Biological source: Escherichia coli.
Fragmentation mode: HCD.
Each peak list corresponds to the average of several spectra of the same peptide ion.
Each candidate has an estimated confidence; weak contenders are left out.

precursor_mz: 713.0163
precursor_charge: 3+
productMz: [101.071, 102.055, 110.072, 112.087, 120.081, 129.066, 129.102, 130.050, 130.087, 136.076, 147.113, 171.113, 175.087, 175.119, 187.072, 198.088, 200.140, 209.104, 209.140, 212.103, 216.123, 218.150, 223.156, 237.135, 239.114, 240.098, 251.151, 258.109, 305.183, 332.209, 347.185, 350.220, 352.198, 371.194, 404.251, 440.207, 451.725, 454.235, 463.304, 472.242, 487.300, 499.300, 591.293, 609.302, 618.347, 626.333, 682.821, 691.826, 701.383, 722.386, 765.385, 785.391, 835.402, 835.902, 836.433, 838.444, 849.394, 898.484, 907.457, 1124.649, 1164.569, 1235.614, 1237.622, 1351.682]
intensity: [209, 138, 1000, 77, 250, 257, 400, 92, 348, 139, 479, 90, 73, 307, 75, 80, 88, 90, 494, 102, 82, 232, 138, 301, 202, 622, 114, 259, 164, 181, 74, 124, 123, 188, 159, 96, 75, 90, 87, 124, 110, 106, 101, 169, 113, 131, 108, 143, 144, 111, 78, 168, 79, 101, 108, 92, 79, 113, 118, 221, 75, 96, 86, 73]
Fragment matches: 147.113 -> y(1) | 218.150 -> y(2) | 305.183 -> y(3) | 404.251 -> y(4) | 618.347 -> y(6) | 765.385 -> y(7) | 451.725 -> y(8)++ | 130.050 -> b(1) | 258.109 -> b(2) | 371.194 -> b(3) | 472.242 -> b(4) | 609.302 -> b(5) | 722.386 -> b(6) | 836.433 -> b(7) | 907.457 -> b(8) | 454.235 -> b(8)++ | 1164.569 -> b(11) | 1235.614 -> b(12) | 129.102 -> y(1)-H2O | 130.087 -> y(1)-NH3 | 200.140 -> y(2)-H2O | 701.383 -> y(7)-CH4SO | 838.444 -> y(8)-CH4SO | 1237.622 -> y(13)-CH4SO | 1351.682 -> y(14)-CH4SO | 240.098 -> b(2)-H2O | 591.293 -> b(5)-H2O | 102.055 -> a(1) | 129.066 -> int. AG | 187.072 -> int. GE | 209.104 -> int. AH | 223.156 -> int. HI-CO | 239.114 -> int. TH | 251.151 -> int. HI | 352.198 -> int. LTH | 101.071 -> imm. Q | 110.072 -> imm. H
Assignment: (+42.01)-SQLTHINAAGEAHM(+15.99)VDVSAK
Est. probability: 0.99
Formula: C89H145N27O32S; Monoisotopic mass: 2136.0270 Da; Share of listed intensity explained: 64%; Backbone bonds with an ion: 16 of 19; Source protein: Cyclic pyranopterin monophosphate synthase (moaC, P0A738); Organism: Escherichia coli; Order taken from the database: A9-E11, V15-D16